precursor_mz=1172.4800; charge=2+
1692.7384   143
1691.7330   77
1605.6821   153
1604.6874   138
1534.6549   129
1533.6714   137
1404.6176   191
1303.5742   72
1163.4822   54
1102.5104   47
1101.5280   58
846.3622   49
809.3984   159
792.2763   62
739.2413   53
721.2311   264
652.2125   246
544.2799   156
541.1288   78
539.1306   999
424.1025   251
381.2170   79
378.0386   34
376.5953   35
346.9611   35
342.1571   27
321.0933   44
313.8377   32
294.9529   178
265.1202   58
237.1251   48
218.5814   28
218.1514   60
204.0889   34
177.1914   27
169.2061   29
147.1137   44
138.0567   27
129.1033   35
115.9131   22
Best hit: TYC[+57.0215]DLSAETSDYEHQYYAK (prob. 90%)
Calculated mass: 2342.9638 Da
Error: -7.8 ppm
Intensity explained: 38%
Protein match: Interleukin-20 receptor subunit alpha (IL20RA, Q9UHF4)
Organism: Homo sapiens
Neutral mass: 2342.945 Da
Order not fixed by the main ion series: T1-Y2, C3-L5, S10-E13, H14-Q15
What each peak is:
129.1033: y1-H2O
147.1137: y1
218.1514: y2
237.1251: a2
265.1202: b2
381.2170: y3
544.2799: y4
809.3984: y6
846.3622: y14++
1163.4822: parent-H2O++
1303.5742: y10
1404.6176: y11
1533.6714: y12
1604.6874: y13
1605.6821: y13 M+1
1691.7330: y14
1692.7384: y14 M+1

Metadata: Organism of origin: Homo sapiens. The sample was digested using trypsin. MS2 fragmentation method: HCD.